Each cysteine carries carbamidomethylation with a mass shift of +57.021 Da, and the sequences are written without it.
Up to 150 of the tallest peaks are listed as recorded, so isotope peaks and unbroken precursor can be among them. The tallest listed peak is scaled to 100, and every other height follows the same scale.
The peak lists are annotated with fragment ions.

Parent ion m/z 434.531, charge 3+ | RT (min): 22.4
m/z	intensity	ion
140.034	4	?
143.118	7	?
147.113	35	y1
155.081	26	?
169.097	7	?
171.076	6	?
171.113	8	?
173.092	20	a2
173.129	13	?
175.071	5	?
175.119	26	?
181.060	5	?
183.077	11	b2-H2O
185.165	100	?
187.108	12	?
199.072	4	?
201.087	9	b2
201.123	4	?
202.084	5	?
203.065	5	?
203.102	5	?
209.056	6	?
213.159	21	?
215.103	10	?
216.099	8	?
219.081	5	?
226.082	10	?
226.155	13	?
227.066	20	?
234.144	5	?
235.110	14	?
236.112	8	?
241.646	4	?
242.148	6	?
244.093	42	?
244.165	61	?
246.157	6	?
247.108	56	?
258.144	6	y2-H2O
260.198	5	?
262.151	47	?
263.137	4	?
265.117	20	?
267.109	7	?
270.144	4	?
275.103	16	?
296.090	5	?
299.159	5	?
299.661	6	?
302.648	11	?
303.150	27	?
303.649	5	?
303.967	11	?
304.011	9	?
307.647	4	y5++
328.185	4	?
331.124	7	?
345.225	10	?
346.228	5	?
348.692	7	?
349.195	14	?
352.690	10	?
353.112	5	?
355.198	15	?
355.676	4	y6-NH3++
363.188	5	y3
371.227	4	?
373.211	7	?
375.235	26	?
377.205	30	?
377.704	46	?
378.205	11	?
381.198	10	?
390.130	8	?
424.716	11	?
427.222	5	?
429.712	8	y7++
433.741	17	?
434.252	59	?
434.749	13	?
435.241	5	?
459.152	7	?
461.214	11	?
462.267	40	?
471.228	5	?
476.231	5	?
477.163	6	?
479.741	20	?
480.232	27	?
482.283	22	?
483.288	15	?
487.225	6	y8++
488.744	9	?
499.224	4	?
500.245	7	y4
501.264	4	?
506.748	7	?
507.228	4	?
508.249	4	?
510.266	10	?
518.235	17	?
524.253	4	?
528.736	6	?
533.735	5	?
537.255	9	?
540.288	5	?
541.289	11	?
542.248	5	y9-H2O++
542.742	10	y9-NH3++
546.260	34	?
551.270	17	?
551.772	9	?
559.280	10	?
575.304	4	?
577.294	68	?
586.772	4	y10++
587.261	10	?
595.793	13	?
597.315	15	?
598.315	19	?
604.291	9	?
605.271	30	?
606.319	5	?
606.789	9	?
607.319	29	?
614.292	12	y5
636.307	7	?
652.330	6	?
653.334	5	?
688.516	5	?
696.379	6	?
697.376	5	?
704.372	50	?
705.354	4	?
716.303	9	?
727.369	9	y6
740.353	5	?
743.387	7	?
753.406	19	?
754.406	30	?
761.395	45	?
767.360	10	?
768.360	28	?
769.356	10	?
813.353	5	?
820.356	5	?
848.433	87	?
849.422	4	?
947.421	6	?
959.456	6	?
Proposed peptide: EAQDMLNHSEK (highly likely)
Chemical formula: C52H84N16O21S | Calculated mass: 1300.5718 Da | Share of listed intensity explained: 7% | Backbone bonds with an ion: 9 of 10 | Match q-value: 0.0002 | Protein: Rho-associated protein kinase 1 (ROCK1, Q8MIT6) | Location: 61-71 | Precursor neutral mass: 1300.571 Da | Order not shown by the fragments: S9-E10
Probably co-isolated: LVDQSGPPHEPK/3 at m/z 435.23, with b2 213.159, y2 244.165, b3 328.185, y3 373.211, y4 510.266, y5 607.319, y6 704.372, y7 761.395

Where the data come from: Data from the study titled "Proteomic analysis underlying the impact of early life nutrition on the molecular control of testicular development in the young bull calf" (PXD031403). The sample was obtained from Bos taurus. Enzymatic digestion was performed using trypsin. Acquired on Q Exactive with HCD.